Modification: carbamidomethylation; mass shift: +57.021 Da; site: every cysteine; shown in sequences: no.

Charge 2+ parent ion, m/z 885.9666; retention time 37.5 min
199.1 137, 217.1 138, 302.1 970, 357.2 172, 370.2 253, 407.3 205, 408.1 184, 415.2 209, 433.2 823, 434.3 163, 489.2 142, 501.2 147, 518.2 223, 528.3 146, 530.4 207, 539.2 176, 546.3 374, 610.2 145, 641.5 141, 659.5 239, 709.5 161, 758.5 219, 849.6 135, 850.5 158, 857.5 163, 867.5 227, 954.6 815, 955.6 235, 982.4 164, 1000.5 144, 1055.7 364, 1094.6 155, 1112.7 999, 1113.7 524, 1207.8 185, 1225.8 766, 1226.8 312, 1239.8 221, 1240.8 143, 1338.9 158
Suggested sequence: DGEMIIGTPVVENAVVK
Match confidence: 99%
Theoretical neutral mass: 1769.9233 Da; Error: -2.6 ppm; Intensity explained: 73%; Backbone bonds with an ion: 9 of 16; Measured neutral mass: 1769.919 Da
Assigned peaks:
- b3, 302.1
- b4-H2O, 415.2
- b4, 433.2
- b4 M+1, 434.3
- a5, 518.2
- b5-H2O, 528.3
- y5, 530.4
- b5, 546.3
- y6-H2O or b6-H2O, 641.5
- y6 or b6, 659.5
- y7, 758.5
- y8, 857.5
- y9, 954.6
- y9 M+1, 955.6
- y10, 1055.7
- b11-H2O, 1094.6
- y11, 1112.7
- y11 M+1, 1113.7
- y12-H2O, 1207.8
- y12, 1225.8
- y12 M+1, 1226.8
- y13, 1338.9

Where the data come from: The sample: organism: enrichment culture (Acetobacterium wieringae and Comamonas sp.); material: cells; medium: H2/bicarbonate minimal medium; treatment: isoprene; time: 10 days. Digestion was done with trypsin. Instrument: Orbitrap Fusion Lumos; fragmentation: HCD. Expect fragment mass errors of up to 0.5 m/z.